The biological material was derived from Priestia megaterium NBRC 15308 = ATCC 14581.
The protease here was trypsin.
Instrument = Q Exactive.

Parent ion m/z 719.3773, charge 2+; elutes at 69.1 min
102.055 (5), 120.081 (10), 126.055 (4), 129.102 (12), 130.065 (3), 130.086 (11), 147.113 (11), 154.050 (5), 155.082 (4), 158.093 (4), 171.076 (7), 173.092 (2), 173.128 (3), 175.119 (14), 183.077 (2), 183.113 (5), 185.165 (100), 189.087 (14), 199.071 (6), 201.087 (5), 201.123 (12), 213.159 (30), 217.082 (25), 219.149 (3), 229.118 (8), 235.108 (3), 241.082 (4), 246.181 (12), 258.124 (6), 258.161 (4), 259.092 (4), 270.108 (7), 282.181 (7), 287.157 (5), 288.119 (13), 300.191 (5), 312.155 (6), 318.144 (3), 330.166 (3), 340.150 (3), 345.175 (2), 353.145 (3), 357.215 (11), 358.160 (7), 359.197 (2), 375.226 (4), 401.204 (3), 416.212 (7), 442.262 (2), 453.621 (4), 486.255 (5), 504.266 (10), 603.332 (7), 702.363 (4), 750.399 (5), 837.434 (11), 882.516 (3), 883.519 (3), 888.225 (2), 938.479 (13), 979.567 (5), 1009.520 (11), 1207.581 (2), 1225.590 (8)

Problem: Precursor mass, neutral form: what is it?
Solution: (m/z − 1.00728) × 2 = 1436.740 Da.

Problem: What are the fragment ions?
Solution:
| m/z | ion |
|---|---|
| 102.055 | imm. E |
| 120.081 | imm. F |
| 129.102 | y(1)-18 |
| 130.086 | y(1)-17 |
| 147.113 | y(1) |
| 155.082 | internal-AT-18 |
| 171.076 | internal-TS-18 |
| 173.092 | internal-AT |
| 173.128 | internal-LS-28 |
| 183.077 | internal-EA-18 |
| 183.113 | internal-LS-18 |
| 185.165 | a(2) |
| 189.087 | internal-TS |
| 199.071 | internal-SE-18 |
| 201.087 | internal-EA |
| 201.123 | internal-LS |
| 213.159 | b(2) |
| 217.082 | internal-SE |
| 229.118 | internal-VE |
| 235.108 | internal-SF |
| 241.082 | internal-EE-18 |
| 246.181 | y(2) |
| 259.092 | internal-EE |
| 270.108 | internal-SEA-18 |
| 282.181 | b(3)-18 |
| 288.119 | internal-SEA |
| 300.191 | b(3) |
| 312.155 | internal-LSE-18 |
| 330.166 | internal-LSE |
| 340.150 | internal-VEE-18 |
| 357.215 | y(3)-18 |
| 358.160 | internal-VEE |
| 375.226 | y(3) |
| 401.204 | internal-LSEA |
| 486.255 | y(4)-18 |
| 504.266 | y(4) |
| 603.332 | y(5) |
| 750.399 | y(6) |
| 837.434 | y(7) |
| 938.479 | y(8) |
| 1009.520 | y(9) |
| 1207.581 | y(11)-18 |
| 1225.590 | y(11) |

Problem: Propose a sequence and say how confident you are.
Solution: VLSEATSFVEEVK, 0.99

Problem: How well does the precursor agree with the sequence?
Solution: The expected m/z is 719.3772, making the error +0.1 ppm.

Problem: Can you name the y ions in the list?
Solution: y1, y2, y3, y4, y5, y6, y7, y8, y9 and y11.